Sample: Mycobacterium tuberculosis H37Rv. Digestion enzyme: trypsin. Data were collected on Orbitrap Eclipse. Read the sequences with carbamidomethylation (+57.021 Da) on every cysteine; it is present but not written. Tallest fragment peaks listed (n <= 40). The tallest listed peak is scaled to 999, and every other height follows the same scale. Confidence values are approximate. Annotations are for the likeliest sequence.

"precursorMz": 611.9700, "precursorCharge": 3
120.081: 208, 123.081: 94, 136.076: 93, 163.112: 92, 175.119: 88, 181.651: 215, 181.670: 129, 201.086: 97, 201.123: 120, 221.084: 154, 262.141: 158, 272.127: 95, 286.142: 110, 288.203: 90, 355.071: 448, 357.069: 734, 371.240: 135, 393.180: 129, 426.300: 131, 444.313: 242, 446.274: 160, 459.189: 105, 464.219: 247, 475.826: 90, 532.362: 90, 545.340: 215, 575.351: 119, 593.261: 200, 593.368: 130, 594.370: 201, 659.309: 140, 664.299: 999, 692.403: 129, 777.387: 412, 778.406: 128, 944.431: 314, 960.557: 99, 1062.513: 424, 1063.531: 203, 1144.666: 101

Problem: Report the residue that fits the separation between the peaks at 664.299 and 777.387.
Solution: The gap is 113.088, which matches leucine or isoleucine (L/I), residue mass 113.084.

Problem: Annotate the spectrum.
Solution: 262.141 is y2, 393.180 is y3, 464.219 is y4, 593.261 is y5, 664.299 is y6, 777.387 is y7, 1062.513 is y10, 201.123 is b2, 659.309 is b7, 944.431 is b10, 272.127 is internal AEA, 286.142 is internal IGD

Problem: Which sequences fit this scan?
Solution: ISAGDQSIGDLIAEAMDK
Confidence: 99%